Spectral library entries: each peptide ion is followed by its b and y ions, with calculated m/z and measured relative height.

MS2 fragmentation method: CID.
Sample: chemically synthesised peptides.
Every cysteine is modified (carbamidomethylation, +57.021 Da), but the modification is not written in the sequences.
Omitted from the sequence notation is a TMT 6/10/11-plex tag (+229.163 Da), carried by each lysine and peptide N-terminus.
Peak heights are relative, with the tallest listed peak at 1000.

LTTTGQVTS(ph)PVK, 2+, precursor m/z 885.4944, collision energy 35
343.254 70 b1
376.276 750 y1
444.302 50 b2
475.344 50 y2
545.350 70 b3
562.799 10 y8 2+
572.397 1000 y3
613.323 20 y9 2+
646.397 100 b4
663.847 10 y10 2+
703.419 50 b5
714.371 20 y11 2+
739.395 40 y4
831.477 260 b6
840.443 90 y5
930.546 330 b7
939.511 40 y6
1031.593 110 b8
1124.591 40 y8
1225.639 20 y9
1295.645 20 b10
1326.687 40 y10
1394.713 150 b11
1427.734 40 y11

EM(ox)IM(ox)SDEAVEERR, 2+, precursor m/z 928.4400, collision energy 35
759.411 143 y6
888.453 1000 y7
968.427 428 b6
1396.617 143 b10
1525.660 143 b11
1681.761 143 b12

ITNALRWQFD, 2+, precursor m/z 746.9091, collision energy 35
281.113 33 y2
343.254 286 b1
376.180 22 y5 2+
432.722 33 y6 2+
444.302 99 b2
449.787 198 b6 2+
468.240 33 y7 2+
525.262 33 y8 2+
542.827 154 b7 2+
558.345 253 b3
575.786 77 y9 2+
595.251 88 y4
606.856 813 b8 2+
629.382 1000 b4
680.390 615 b9 2+
751.352 22 y5
864.436 99 y6
898.567 88 b6
935.473 187 y7
1049.516 99 y8
1084.646 33 b7
1150.564 461 y9
1212.705 55 b8